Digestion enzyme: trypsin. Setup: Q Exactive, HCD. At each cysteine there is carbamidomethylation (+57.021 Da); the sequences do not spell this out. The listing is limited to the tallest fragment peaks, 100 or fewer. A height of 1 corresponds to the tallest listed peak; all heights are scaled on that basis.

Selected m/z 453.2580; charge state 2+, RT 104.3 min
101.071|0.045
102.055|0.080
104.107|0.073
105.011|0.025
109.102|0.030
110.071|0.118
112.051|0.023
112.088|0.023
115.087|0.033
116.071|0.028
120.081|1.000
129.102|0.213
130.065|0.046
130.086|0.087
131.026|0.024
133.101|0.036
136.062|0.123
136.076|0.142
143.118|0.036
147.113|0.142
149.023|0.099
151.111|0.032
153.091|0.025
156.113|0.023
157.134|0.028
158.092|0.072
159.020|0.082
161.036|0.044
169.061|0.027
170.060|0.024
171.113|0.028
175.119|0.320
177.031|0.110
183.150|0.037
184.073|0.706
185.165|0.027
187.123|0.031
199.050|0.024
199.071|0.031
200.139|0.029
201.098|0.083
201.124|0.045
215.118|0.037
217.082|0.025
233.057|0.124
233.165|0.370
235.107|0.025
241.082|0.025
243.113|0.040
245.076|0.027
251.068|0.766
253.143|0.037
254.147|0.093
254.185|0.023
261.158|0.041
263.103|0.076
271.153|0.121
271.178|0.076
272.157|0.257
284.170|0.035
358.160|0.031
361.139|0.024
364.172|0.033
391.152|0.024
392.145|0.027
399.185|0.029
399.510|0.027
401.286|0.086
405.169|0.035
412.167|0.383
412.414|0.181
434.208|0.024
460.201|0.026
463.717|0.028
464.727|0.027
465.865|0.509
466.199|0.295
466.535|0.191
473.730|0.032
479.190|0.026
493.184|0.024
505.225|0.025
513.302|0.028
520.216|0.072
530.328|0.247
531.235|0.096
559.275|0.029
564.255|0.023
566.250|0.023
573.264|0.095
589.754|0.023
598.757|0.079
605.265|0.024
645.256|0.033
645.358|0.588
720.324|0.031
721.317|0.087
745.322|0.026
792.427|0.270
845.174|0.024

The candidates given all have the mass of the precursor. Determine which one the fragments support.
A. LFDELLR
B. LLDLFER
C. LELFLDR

A: LFDELLR. Matched b and y ions: 7 for A, 2 for B and 2 for C.

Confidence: fairly high, 95%
Ion assignments:
102.055,imm. E
112.088,imm. R-17
120.081,imm. F
158.092,y1-17
175.119,y1
233.165,a2
261.158,b2
271.178,y2-17
358.160,int DEL
392.145,int FDE
401.286,y3
505.225,b4
513.302,y4-17
530.328,y4
645.358,y5
792.427,y6